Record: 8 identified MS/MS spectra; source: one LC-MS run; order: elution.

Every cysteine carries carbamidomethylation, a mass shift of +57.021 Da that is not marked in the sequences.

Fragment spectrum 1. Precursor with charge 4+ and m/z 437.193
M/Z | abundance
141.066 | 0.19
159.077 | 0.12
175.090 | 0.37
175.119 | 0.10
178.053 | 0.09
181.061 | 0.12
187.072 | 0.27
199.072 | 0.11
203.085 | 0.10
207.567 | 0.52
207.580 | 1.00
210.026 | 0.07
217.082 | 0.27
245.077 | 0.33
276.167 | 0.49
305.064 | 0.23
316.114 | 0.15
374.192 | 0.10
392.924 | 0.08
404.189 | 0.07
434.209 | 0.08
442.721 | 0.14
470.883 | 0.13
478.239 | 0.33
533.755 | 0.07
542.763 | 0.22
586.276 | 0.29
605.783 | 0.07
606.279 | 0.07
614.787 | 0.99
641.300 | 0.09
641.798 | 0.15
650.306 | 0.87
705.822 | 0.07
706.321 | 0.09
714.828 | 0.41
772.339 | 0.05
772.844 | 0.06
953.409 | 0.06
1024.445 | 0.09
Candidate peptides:
  MADEAGSEAHREGETR (confidence 99%)
Monoisotopic mass: 1744.7435 Da; Bond coverage: 11 of 15; From protein: Fibrinogen alpha chain (Fga, E9PV24); Residues: 525-540; Taxon: Mus musculus; Residues whose order the peaks leave open: M1-A2, R11-E14
Identified fragments:
| m/z | ion |
|---|---|
| 175.119 | y1 +R |
| 276.167 | y2 +T |
| 374.192 | y6²⁺ |
| 442.721 | y7²⁺ +H |
| 478.239 | y8²⁺ +A |
| 542.763 | y9²⁺ +E |
| 586.276 | y10²⁺ +S |
| 614.787 | y11²⁺ +G |
| 650.306 | y12²⁺ +A |
| 714.828 | y13²⁺ +E |
| 772.339 | y14²⁺ +D |
| 203.085 | b2 +MA |
| 434.209 | y7-NH3²⁺ |
| 533.755 | y9-H2O²⁺ |
| 605.783 | y11-H2O²⁺ |
| 606.279 | y11-NH3²⁺ |
| 641.300 | y12-H2O²⁺ |
| 641.798 | y12-NH3²⁺ |
| 705.822 | y13-H2O²⁺ |
| 706.321 | y13-NH3²⁺ |
| 175.090 | a2 |
| 159.077 | internal-AD-CO |
| 187.072 | internal-AD |
| 199.072 | internal-SE-H2O |
| 217.082 | internal-SE |
| 245.077 | internal-DE |
| 316.114 | internal-ADE |
| 772.844 | y14²⁺ isotope |

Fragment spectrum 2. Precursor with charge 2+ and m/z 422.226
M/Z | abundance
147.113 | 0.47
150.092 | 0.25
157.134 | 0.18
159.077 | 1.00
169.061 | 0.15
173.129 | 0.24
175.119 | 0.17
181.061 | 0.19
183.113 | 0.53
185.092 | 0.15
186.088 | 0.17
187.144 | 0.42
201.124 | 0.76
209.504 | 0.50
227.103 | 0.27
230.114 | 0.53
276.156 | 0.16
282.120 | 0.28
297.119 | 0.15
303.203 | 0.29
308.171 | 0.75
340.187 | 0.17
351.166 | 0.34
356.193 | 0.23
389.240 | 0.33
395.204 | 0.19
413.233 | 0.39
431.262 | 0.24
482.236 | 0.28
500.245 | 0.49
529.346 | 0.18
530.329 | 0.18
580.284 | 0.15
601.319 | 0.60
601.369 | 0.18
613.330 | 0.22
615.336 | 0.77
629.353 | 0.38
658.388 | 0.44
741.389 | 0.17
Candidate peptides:
  EVPEIEK (confidence 95%)
Monoisotopic mass: 842.4385 Da; Bond coverage: 4 of 6; From protein: Proenkephalin-A (Penk, P22005); Residues: 254-260; Taxon: Mus musculus; Residues whose order the peaks leave open: E1-V2, P3-E4
Identified fragments:
| m/z | ion |
|---|---|
| 147.113 | y1 +K |
| 276.156 | y2 +E |
| 389.240 | y3 +I |
| 615.336 | y5 +PE |
| 308.171 | y5²⁺ |
| 201.124 | a2 |
| 340.187 | internal-PEI |

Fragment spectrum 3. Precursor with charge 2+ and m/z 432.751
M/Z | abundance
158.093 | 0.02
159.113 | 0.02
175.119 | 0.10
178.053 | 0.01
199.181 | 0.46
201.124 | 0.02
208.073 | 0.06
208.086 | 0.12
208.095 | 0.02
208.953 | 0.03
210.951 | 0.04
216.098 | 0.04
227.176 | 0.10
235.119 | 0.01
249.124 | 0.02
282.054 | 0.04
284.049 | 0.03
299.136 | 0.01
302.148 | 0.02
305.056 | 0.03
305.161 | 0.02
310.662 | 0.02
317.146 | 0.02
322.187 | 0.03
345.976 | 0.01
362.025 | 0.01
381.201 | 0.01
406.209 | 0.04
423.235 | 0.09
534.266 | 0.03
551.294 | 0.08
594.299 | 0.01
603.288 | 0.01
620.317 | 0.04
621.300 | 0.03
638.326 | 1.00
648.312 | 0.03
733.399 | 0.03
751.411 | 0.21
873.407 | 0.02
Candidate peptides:
  LLSQTFR (confidence 99%)
Monoisotopic mass: 863.4865 Da; Bond coverage: 6 of 6; From protein: Neurexophilin-1 (Nxph1, Q61200); Residues: 58-64; Taxon: Mus musculus; Residues whose order the peaks leave open: none
Identified fragments:
| m/z | ion |
|---|---|
| 175.119 | y1 +R |
| 322.187 | y2 +F |
| 423.235 | y3 +T |
| 551.294 | y4 +Q |
| 638.326 | y5 +S |
| 751.411 | y6 +L |
| 227.176 | b2 +LL |
| 158.093 | y1-NH3 |
| 305.161 | y2-NH3 |
| 406.209 | y3-NH3 |
| 534.266 | y4-NH3 |
| 620.317 | y5-H2O |
| 621.300 | y5-NH3 |
| 310.662 | y5-H2O²⁺ |
| 733.399 | y6-H2O |
| 199.181 | a2 |
| 201.124 | internal-LS |
| 216.098 | internal-SQ |
| 249.124 | internal-TF |
| 299.136 | internal-SQT-H2O |
| 317.146 | internal-SQT |

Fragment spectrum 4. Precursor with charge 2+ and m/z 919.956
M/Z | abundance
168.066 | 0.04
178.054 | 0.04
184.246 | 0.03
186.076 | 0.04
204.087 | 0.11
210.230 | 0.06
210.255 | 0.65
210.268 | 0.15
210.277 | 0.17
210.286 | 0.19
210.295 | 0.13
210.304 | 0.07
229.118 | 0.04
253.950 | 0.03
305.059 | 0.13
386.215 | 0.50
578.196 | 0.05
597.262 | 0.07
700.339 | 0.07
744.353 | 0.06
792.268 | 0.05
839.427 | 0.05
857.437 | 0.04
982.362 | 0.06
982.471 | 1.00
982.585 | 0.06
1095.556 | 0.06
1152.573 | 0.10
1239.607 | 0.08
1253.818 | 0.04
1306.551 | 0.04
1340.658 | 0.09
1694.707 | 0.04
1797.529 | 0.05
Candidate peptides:
  AALDQTSGLPGGAAQDPGGR (confidence 90%)
Monoisotopic mass: 1837.8919 Da; Bond coverage: 7 of 19; From protein: A disintegrin and metalloproteinase with thrombospondin motifs 2 (Adamts2, Q8C9W3); Residues: 88-107; Taxon: Mus musculus; Residues whose order the peaks leave open: A1-Q5, P10-A13, A14-D16, P17-R20
Identified fragments:
| m/z | ion |
|---|---|
| 386.215 | y4 |
| 700.339 | y7 +AQD |
| 982.471 | y11 |
| 1095.556 | y12 +L |
| 1152.573 | y13 +G |
| 1239.607 | y14 +S |
| 1340.658 | y15 +T |
| 744.353 | b8 |
| 857.437 | b9 +L |
| 839.427 | b9-H2O |
| 229.118 | internal-LD |

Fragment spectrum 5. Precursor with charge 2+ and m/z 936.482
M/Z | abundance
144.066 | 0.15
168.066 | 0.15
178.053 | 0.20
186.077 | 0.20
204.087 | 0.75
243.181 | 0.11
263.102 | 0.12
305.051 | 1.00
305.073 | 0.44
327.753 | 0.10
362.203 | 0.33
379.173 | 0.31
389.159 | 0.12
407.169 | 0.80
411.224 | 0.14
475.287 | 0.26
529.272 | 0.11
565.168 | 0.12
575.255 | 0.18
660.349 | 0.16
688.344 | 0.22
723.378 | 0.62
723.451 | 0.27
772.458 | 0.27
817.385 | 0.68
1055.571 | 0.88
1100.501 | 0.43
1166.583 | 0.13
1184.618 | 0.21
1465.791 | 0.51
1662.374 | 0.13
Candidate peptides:
  (-17.03)-QASHPALEPGEPTVLSQK (confidence 90%)
Monoisotopic mass: 1870.9425 Da; Bond coverage: 7 of 17; From protein: Protein HEG homolog 1 (Heg1, E9Q7X6); Residues: 234-251; Taxon: Mus musculus; Residues whose order the peaks leave open: Q1-H4, P5-A6, P9-E11, P12-V14, S16-K18
Identified fragments:
| m/z | ion |
|---|---|
| 362.203 | y3 +SQK |
| 475.287 | y4 +L |
| 772.458 | y7 +PTV |
| 1055.571 | y10 +PGE |
| 1184.618 | y11 +E |
| 1465.791 | y14 +PAL |
| 407.169 | b4 |
| 575.255 | b6 +PA |
| 688.344 | b7 +L |
| 817.385 | b8 +E |
| 1100.501 | b11 +PGE |
| 389.159 | b4-H2O |
| 379.173 | a4 |
| 660.349 | a7 |
| 411.224 | internal-PALE |

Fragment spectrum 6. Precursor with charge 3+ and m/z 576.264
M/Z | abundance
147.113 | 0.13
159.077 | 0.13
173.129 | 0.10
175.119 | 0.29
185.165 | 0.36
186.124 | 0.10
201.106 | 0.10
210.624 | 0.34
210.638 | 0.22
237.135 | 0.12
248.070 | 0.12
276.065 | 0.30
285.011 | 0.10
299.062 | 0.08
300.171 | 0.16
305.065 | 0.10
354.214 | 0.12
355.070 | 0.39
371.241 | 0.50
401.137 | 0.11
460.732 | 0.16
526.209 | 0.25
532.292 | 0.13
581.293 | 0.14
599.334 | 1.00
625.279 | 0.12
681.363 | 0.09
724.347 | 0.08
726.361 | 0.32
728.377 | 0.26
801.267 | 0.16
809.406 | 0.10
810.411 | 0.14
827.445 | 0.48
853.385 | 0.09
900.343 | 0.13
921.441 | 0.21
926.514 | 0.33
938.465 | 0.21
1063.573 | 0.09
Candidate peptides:
  DCDCLHVVEPMPVR (confidence 99%)
Monoisotopic mass: 1725.7637 Da; Bond coverage: 8 of 13; From protein: Transmembrane protein 9B (Tmem9b, Q9JJR8); Residues: 66-79; Taxon: Mus musculus; Residues whose order the peaks leave open: D1-C2, D3-L5, P10-M11, P12-V13
Identified fragments:
| m/z | ion |
|---|---|
| 175.119 | y1 +R |
| 371.241 | y3 +PV |
| 186.124 | y3²⁺ |
| 599.334 | y5 +PM |
| 300.171 | y5²⁺ |
| 728.377 | y6 +E |
| 827.445 | y7 +V |
| 926.514 | y8 +V |
| 1063.573 | y9 +H |
| 532.292 | y9²⁺ |
| 726.361 | y12²⁺ +DCL |
| 276.065 | b2 +DC |
| 801.267 | b6 |
| 401.137 | b6²⁺ |
| 900.343 | b7 +V |
| 354.214 | y3-NH3 |
| 248.070 | a2 |
| 237.135 | internal-HV |
| 526.209 | internal-DCLH |

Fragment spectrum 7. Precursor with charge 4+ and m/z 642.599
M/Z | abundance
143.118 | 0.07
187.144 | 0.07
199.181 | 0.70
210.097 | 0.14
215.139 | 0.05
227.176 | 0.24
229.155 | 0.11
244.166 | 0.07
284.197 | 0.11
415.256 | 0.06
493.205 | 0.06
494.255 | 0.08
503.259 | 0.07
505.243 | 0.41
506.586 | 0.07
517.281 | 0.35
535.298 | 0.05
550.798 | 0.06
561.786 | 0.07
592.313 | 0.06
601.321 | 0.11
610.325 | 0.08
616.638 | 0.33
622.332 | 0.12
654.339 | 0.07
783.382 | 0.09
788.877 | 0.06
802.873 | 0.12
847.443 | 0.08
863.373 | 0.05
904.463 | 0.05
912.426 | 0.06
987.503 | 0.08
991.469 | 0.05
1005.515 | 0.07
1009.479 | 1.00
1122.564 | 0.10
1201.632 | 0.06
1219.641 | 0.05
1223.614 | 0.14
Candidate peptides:
  LLGIGGHLSPQGTLTLPEEHPCLK (confidence 90%)
Monoisotopic mass: 2566.3577 Da; Bond coverage: 9 of 23; From protein: Cadherin EGF LAG seven-pass G-type receptor 2 (Celsr2, Q9R0M0); Residues: 116-139; Taxon: Mus musculus; Residues whose order the peaks leave open: I4-L14, P21-K24
Identified fragments:
| m/z | ion |
|---|---|
| 517.281 | y4 |
| 654.339 | y5 +H |
| 783.382 | y6 +E |
| 912.426 | y7 +E |
| 1009.479 | y8 +P |
| 505.243 | y8²⁺ |
| 1122.564 | y9 +L |
| 561.786 | y9²⁺ |
| 1223.614 | y10 +T |
| 227.176 | b2 +LL |
| 284.197 | b3 +G |
| 991.469 | y8-H2O |
| 199.181 | a2 |
| 187.144 | internal-TL-CO |
| 215.139 | internal-TL |
| 493.205 | internal-PEEH |

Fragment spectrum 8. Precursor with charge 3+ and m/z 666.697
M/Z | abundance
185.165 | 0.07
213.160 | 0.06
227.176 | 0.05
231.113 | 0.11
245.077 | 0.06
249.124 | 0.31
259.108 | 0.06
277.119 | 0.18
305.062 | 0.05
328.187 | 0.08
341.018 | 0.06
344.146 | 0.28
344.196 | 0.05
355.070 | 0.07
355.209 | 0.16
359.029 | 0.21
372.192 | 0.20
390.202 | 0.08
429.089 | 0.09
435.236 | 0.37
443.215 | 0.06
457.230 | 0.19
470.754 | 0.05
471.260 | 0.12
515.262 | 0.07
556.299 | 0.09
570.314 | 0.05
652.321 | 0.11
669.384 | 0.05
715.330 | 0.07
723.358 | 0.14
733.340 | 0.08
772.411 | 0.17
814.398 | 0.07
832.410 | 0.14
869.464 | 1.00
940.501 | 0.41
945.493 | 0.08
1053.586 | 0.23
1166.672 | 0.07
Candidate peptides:
  EFLVEDVIIAPGFNVHAK (confidence 99%)
Monoisotopic mass: 1997.0622 Da; Bond coverage: 9 of 17; Residues whose order the peaks leave open: E1-F2, V4-D6, G12-V15, H16-K18
Identified fragments:
| m/z | ion |
|---|---|
| 355.209 | y3 +HAK |
| 772.411 | y7 |
| 869.464 | y8 +P |
| 435.236 | y8²⁺ |
| 940.501 | y9 +A |
| 470.754 | y9²⁺ |
| 1053.586 | y10 +I |
| 1166.672 | y11 +I |
| 277.119 | b2 +EF |
| 390.202 | b3 +L |
| 733.340 | b6 +VED |
| 832.410 | b7 +V |
| 945.493 | b8 +I |
| 259.108 | b2-H2O |
| 372.192 | b3-H2O |
| 471.260 | b4-H2O |
| 715.330 | b6-H2O |
| 814.398 | b7-H2O |
| 249.124 | a2 |
| 185.165 | internal-LV-CO |
| 213.160 | internal-LV |
| 227.176 | internal-II |
| 245.077 | internal-ED |
| 328.187 | internal-DVI |
| 344.146 | internal-VED |
| 443.215 | internal-VEDV |
| 457.230 | internal-LVED |
| 515.262 | internal-PGFNV |
| 652.321 | internal-PGFNVH |

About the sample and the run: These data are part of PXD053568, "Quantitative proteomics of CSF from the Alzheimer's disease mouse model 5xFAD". The sample analysed here came from Mus musculus. The study tests how amyloid pathology in the 5xFAD Alzheimer's disease mouse model changes the cerebrospinal fluid proteome, using an improved CSF collection method. CSF from 7-month-old 5xFAD mice and wild-type littermates (n = 5 each) was analysed by label-free LC-MS/MS with both data-dependent and data-independent acquisition. Experimental condition: material: cerebrospinal fluid. Protease used: trypsin. Tandem mass spectra were obtained on Q Exactive HF by means of HCD fragmentation.